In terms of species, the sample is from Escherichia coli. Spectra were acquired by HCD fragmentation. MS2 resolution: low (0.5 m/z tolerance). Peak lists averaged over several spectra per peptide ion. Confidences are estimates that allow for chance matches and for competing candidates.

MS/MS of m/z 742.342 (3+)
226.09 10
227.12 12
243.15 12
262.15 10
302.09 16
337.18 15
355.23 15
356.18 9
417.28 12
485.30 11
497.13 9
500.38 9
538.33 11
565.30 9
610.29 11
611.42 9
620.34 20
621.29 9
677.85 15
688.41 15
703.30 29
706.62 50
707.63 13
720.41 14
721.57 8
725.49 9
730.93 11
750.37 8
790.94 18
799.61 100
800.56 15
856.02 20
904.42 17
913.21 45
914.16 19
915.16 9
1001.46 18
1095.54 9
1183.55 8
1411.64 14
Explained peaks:
227.12  b2-H2O
302.09  b3
417.28  y3
497.13  b5-H2O
610.29  b6-H2O
620.34  y11++
677.85  y12++
703.30  y6
706.62  y13++
799.61  y14++
856.02  y15++
913.21  y16++
1095.54  y9
1411.64  y13
Rank 1: EDGVNIWGDGSTYKGNDIER
Estimated probability: 99%
Modified residues: none; Formula: C94H141N27O36; Calculated mass: 2224.0033 Da; Intensity explained: 54%; Cleavages seen: 10 of 19; Source protein: Argininosuccinate synthase (argG, P0A6E4); Location: 120-139; Order not fixed by the main ion series: E1-G3, G10-S11, T12-K14, G15-D17, I18-R20